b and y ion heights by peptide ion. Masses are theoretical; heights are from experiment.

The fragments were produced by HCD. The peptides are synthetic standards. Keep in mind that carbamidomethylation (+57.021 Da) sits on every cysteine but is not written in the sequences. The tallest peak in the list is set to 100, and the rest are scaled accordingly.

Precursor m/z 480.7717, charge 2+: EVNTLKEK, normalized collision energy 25
mass:147.113, relInt:20.00, ann:y1
mass:229.118, relInt:39.99, ann:b2
mass:276.155, relInt:10.00, ann:y2
mass:366.716, relInt:26.00, ann:y6^2
mass:404.250, relInt:11.00, ann:y3
mass:416.250, relInt:21.00, ann:y7^2
mass:517.334, relInt:18.99, ann:y4
mass:618.382, relInt:21.00, ann:y5
mass:732.425, relInt:100.00, ann:y6
mass:814.430, relInt:8.00, ann:b7

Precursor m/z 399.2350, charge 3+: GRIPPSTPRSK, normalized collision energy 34
mass:147.113, relInt:3.00, ann:y1
mass:212.637, relInt:6.00, ann:b4^2
mass:214.130, relInt:20.00, ann:b2
mass:234.145, relInt:3.00, ann:y2
mass:244.153, relInt:8.00, ann:y4^2
mass:261.163, relInt:4.00, ann:b5^2
mass:304.679, relInt:2.00, ann:b6^2
mass:327.214, relInt:100.00, ann:b3
mass:355.203, relInt:2.00, ann:b7^2
mass:390.246, relInt:2.00, ann:y3
mass:424.267, relInt:6.00, ann:b4
mass:435.246, relInt:3.00, ann:y8^2
mass:481.780, relInt:2.00, ann:b9^2
mass:487.299, relInt:64.99, ann:y4
mass:588.346, relInt:13.00, ann:y5
mass:608.352, relInt:15.00, ann:b6
mass:675.378, relInt:24.00, ann:y6
mass:772.431, relInt:11.00, ann:y7

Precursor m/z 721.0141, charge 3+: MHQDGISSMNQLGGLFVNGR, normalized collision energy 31
mass:175.119, relInt:5.00, ann:y1
mass:232.140, relInt:4.00, ann:y2
mass:269.107, relInt:12.00, ann:b2
mass:346.183, relInt:10.00, ann:y3
mass:397.165, relInt:6.00, ann:b3
mass:445.252, relInt:15.00, ann:y4
mass:512.192, relInt:2.00, ann:b4
mass:551.226, relInt:5.00, ann:b10^2
mass:569.214, relInt:5.00, ann:b5
mass:592.320, relInt:28.00, ann:y5
mass:615.255, relInt:11.00, ann:b11^2
mass:682.298, relInt:18.01, ann:b6
mass:705.404, relInt:7.00, ann:y6
mass:762.426, relInt:20.00, ann:y7
mass:769.330, relInt:5.00, ann:b7
mass:819.447, relInt:100.00, ann:y8
mass:856.362, relInt:8.00, ann:b8
mass:932.531, relInt:27.00, ann:y9
mass:987.402, relInt:8.00, ann:b9
mass:1060.590, relInt:2.00, ann:y10
mass:1101.445, relInt:8.00, ann:b10
mass:1174.633, relInt:4.00, ann:y11
mass:1229.504, relInt:7.00, ann:b11

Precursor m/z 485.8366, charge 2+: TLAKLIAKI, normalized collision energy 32
mass:132.102, relInt:21.00, ann:y1
mass:215.139, relInt:77.00, ann:b2
mass:260.197, relInt:36.01, ann:y2
mass:286.176, relInt:13.00, ann:b3
mass:331.234, relInt:26.00, ann:y3
mass:343.252, relInt:5.00, ann:y6^2
mass:378.771, relInt:20.00, ann:y7^2
mass:414.271, relInt:14.00, ann:b4
mass:435.313, relInt:17.00, ann:y8^2
mass:444.318, relInt:21.00, ann:y4
mass:527.355, relInt:35.01, ann:b5
mass:557.402, relInt:27.00, ann:y5
mass:640.439, relInt:29.00, ann:b6
mass:685.497, relInt:26.00, ann:y6
mass:711.476, relInt:36.01, ann:b7
mass:756.534, relInt:100.00, ann:y7
mass:839.571, relInt:5.00, ann:b8
mass:869.618, relInt:5.00, ann:y8

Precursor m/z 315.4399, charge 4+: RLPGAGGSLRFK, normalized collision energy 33
mass:147.113, relInt:13.00, ann:y1
mass:270.192, relInt:100.00, ann:b2
mass:282.187, relInt:3.00, ann:y4^2
mass:294.181, relInt:9.00, ann:y2
mass:325.703, relInt:14.00, ann:y5^2
mass:354.214, relInt:15.00, ann:y6^2
mass:367.245, relInt:2.00, ann:b3
mass:382.724, relInt:17.00, ann:y7^2
mass:418.243, relInt:3.00, ann:y8^2
mass:424.267, relInt:60.99, ann:b4
mass:446.754, relInt:1.00, ann:y9^2
mass:450.282, relInt:16.00, ann:y3
mass:495.304, relInt:1.00, ann:b5
mass:563.366, relInt:20.00, ann:y4
mass:650.398, relInt:17.00, ann:y5
mass:707.420, relInt:12.00, ann:y6
mass:764.441, relInt:27.00, ann:y7

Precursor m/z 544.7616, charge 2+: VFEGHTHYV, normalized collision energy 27
mass:118.086, relInt:6.00, ann:y1
mass:247.144, relInt:50.00, ann:b2
mass:281.150, relInt:30.00, ann:y2
mass:357.172, relInt:7.00, ann:y6^2
mass:404.690, relInt:20.00, ann:b7^2
mass:418.208, relInt:13.00, ann:y3
mass:421.693, relInt:18.99, ann:y7^2
mass:433.208, relInt:9.00, ann:b4
mass:486.222, relInt:43.99, ann:b8^2
mass:495.227, relInt:100.00, ann:y8^2
mass:519.256, relInt:18.99, ann:y4
mass:570.267, relInt:8.00, ann:b5
mass:656.315, relInt:8.00, ann:y5
mass:713.337, relInt:37.01, ann:y6
mass:808.374, relInt:37.99, ann:b7
mass:842.379, relInt:85.99, ann:y7
mass:989.448, relInt:50.00, ann:y8

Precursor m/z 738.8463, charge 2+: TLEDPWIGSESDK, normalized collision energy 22
mass:147.113, relInt:1.82, ann:y1
mass:215.139, relInt:100.00, ann:b2
mass:262.140, relInt:1.82, ann:y2
mass:344.182, relInt:30.91, ann:b3
mass:349.172, relInt:7.28, ann:y3
mass:459.209, relInt:60.01, ann:b4
mass:478.214, relInt:3.64, ann:y4
mass:509.746, relInt:25.46, ann:y9^2
mass:556.261, relInt:3.64, ann:b5
mass:565.246, relInt:7.28, ann:y5
mass:567.259, relInt:9.09, ann:y10^2
mass:622.268, relInt:65.48, ann:y6
mass:631.780, relInt:21.81, ann:y11^2
mass:688.322, relInt:7.28, ann:y12^2
mass:735.352, relInt:18.18, ann:y7
mass:742.341, relInt:10.91, ann:b6
mass:855.425, relInt:23.63, ann:b7
mass:912.446, relInt:1.82, ann:b8
mass:921.431, relInt:7.28, ann:y8
mass:1018.484, relInt:79.98, ann:y9
mass:1133.511, relInt:38.18, ann:y10
mass:1262.554, relInt:60.01, ann:y11

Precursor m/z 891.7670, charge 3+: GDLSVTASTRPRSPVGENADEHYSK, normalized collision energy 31
mass:147.113, relInt:11.00, ann:y1
mass:173.056, relInt:3.00, ann:b2
mass:234.145, relInt:32.01, ann:y2
mass:286.140, relInt:8.00, ann:b3
mass:373.172, relInt:12.00, ann:b4
mass:397.208, relInt:33.01, ann:y3
mass:534.267, relInt:14.00, ann:y4
mass:621.333, relInt:3.00, ann:b12^2
mass:663.310, relInt:14.00, ann:y5
mass:664.849, relInt:4.00, ann:b13^2
mass:832.405, relInt:3.00, ann:b9
mass:843.398, relInt:22.00, ann:y15^2
mass:849.374, relInt:10.00, ann:y7
mass:855.942, relInt:8.00, ann:b17^2
mass:912.964, relInt:3.00, ann:b18^2
mass:948.482, relInt:4.00, ann:b19^2
mass:988.506, relInt:4.00, ann:b10
mass:1005.996, relInt:85.99, ann:b20^2
mass:1015.488, relInt:4.00, ann:y18^2
mass:1051.006, relInt:6.00, ann:y19^2
mass:1070.517, relInt:100.00, ann:b21^2
mass:1101.530, relInt:20.00, ann:y20^2
mass:1139.046, relInt:36.01, ann:b22^2
mass:1151.065, relInt:7.00, ann:y21^2
mass:1194.581, relInt:8.00, ann:y22^2
mass:1220.578, relInt:7.00, ann:b23^2
mass:1345.602, relInt:4.00, ann:y12